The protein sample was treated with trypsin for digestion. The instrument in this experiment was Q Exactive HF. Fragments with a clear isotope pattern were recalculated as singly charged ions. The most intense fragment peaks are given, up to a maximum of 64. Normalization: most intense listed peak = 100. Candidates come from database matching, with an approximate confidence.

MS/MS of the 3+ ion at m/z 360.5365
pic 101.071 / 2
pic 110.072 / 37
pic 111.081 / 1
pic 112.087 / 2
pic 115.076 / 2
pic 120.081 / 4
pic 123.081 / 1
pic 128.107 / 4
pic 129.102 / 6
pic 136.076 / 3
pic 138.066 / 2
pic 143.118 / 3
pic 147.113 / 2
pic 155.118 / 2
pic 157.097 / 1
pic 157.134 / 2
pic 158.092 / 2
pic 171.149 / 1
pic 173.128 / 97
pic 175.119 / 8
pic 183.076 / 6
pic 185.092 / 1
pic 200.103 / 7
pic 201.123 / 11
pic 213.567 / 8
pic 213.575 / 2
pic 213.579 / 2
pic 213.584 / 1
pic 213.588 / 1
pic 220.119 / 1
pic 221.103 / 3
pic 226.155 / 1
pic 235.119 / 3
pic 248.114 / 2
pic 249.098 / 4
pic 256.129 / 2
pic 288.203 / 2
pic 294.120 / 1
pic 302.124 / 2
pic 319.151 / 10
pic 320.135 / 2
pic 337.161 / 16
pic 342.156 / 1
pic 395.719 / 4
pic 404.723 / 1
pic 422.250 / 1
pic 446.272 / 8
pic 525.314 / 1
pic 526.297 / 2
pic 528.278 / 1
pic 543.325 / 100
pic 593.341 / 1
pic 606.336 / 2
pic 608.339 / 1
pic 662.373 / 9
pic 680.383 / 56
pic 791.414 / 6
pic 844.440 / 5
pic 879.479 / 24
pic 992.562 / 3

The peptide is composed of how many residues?
10 amino acid residues.

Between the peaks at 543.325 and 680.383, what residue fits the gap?
The gap equals 137.058 and corresponds to histidine (H), which has a residue mass of 137.059.

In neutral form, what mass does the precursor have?
1078.588 Da; that is (m/z − 1.00728) times 3.

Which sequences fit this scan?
{"SLAQHPSALR": "99%"}

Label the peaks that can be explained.
543.325 is y_5, 173.128 is a_2, 680.383 is y_6, 110.072 is H immonium, 879.479 is y_8, 337.161 is int AQH, 201.123 is b_2, 662.373 is y_6-H2O, 175.119 is y_1, 446.272 is y_4, 200.103 is int AQ, 791.414 is y_7-NH3, 395.719 is y_7-H2O^2, 992.562 is y_9, 235.119 is int HP, 288.203 is y_2, 158.092 is y_1-NH3, 101.071 is Q immonium, 112.087 is R-NH3 immonium, 526.297 is y_5-NH3, 256.129 is int PSA, 185.092 is int PS, 404.723 is y_7^2, 525.314 is y_5-H2O, 157.097 is int PS-CO

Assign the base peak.
m/z 543.325 represents y_5, namely the last 5 residues (PSALR), charge 1+.